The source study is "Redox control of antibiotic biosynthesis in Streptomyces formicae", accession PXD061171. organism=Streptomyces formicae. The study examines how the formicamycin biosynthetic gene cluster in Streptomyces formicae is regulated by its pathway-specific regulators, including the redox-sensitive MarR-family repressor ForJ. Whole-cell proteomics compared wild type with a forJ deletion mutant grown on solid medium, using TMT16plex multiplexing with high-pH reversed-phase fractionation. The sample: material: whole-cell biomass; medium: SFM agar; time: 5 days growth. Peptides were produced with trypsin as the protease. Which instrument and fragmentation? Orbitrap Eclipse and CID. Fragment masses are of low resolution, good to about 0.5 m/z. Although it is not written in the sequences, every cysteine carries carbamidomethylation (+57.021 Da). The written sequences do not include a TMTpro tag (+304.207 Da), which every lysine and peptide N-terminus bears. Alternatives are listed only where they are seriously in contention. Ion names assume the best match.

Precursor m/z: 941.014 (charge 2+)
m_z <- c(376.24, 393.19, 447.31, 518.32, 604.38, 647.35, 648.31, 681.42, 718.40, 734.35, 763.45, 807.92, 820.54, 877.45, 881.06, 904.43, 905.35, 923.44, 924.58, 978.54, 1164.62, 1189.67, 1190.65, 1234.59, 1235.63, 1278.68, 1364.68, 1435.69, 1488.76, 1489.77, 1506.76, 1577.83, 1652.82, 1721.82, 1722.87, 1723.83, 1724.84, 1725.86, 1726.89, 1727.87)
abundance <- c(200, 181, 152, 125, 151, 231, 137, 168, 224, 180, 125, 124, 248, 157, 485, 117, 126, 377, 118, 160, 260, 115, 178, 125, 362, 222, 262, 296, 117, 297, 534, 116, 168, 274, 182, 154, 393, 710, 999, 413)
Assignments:
  376.24 b1
  393.19 y3
  447.31 b2
  518.32 b3
  647.35 b4
  718.40 b5
  763.45 y7
  904.43 b6
  1189.67 b9
  1234.59 y11
  1488.76 b12
Proposed sequence: AAAEAWTLALADAFR
Confidence: 90%
Modifications: only the fixed ones; Molecular formula: C80[13C]7H134N20[15N]2O24; Cleavages seen: 9 of 14; Source protein: L-fuco-beta-pyranose dehydrogenase (KY5_0904c, A0A291Q2T6); Residues: 163-177; Protein's organism: Streptomyces formicae; Precursor neutral mass: 1880.013 Da; Order not shown by the fragments: T7-L8, L10-D12, A13-R15